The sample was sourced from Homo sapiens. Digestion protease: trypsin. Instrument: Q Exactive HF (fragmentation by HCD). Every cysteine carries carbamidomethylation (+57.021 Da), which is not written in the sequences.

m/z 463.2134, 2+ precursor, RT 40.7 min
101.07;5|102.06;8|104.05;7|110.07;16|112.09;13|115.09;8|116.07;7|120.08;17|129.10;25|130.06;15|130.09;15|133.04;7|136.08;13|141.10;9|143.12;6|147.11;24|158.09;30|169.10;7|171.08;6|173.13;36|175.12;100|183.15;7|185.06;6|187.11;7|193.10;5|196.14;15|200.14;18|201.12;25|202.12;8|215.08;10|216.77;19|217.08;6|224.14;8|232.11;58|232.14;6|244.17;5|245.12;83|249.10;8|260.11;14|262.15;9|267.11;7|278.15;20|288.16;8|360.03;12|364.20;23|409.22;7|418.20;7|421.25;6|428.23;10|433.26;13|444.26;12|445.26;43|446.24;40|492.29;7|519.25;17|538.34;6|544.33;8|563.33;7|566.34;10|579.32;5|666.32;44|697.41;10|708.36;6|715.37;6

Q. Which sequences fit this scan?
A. CVFTGEGR
P(correct): 0.99
Lower-ranked matches: none in contention

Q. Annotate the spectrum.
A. imm. E (102.06), imm. R-NH3 (112.09), imm. F (120.08), a1 (133.04), y1-NH3 (158.09), y1 (175.12), a2 (232.11), y2 (232.14), b2 (260.11), y4 (418.20), y5 (519.25), y6 (666.32)